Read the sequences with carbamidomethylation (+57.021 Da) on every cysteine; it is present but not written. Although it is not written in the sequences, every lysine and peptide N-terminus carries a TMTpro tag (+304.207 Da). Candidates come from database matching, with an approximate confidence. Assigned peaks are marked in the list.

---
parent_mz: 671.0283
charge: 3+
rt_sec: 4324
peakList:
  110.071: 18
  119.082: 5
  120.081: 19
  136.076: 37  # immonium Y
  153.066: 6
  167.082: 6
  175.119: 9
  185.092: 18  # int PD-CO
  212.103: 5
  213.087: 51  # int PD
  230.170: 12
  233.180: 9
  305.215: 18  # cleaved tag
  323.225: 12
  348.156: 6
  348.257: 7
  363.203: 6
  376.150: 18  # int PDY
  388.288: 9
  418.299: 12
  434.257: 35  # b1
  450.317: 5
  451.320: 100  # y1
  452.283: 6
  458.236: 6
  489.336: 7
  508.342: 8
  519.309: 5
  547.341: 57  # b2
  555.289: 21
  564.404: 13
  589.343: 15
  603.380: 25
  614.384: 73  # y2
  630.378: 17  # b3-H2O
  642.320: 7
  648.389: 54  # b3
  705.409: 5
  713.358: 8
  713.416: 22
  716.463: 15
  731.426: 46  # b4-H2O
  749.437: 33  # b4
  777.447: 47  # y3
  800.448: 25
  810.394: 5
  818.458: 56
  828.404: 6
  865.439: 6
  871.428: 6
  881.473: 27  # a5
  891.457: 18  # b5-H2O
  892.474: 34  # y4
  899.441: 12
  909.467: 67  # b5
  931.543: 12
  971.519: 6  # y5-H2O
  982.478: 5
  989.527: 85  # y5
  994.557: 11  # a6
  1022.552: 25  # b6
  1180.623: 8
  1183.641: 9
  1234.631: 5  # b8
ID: EITTCLPDYYK - high, 99%
Calculated monoisotopic mass: 2010.0629 Da | Precursor error: +0.1 ppm | Explained intensity: 66% | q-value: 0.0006

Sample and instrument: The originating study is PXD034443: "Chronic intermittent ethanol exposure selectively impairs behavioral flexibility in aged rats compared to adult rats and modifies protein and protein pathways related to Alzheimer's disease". The sample derives from Rattus norvegicus. The digest was prepared with trypsin. Recorded on Q Exactive HF.